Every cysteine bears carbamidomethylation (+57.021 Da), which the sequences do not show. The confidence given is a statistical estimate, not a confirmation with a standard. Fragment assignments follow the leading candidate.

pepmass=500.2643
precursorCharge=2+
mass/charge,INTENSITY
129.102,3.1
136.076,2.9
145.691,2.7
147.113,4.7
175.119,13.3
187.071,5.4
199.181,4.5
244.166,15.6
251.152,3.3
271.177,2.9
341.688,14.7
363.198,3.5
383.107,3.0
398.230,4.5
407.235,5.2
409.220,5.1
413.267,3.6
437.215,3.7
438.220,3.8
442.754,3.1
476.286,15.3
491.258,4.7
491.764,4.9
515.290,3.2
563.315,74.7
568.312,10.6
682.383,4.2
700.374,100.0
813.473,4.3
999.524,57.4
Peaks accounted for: [(700.374, "y6"), (563.315, "y5"), (999.524, "precursor"), (476.286, "y4"), (341.688, "y6-H2O²⁺"), (175.119, "y1"), (187.071, "b2"), (407.235, "y7²⁺"), (409.220, "a4"), (491.764, "precursor-H2O²⁺ isotope"), (491.258, "precursor-H2O²⁺"), (398.230, "y7-H2O²⁺"), (813.473, "y7"), (437.215, "b4"), (363.198, "y3"), (251.152, "internal LH"), (442.754, "y8²⁺")]
Assignment: DALHSLSTR (confidence 0.99)
Formula: C41H70N14O15
Calculated mass: 998.5145 Da
Error: -0.5 ppm
Bonds covered: 7 of 8
Order taken from the database: S7-T8

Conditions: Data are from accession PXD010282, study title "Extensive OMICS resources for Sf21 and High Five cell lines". Species listed for the study: Spodoptera frugiperda and Trichoplusia ni. The protease here was trypsin. These are deconvoluted peaks, so an ion of higher charge, the precursor included, can appear at its 1+ m/z.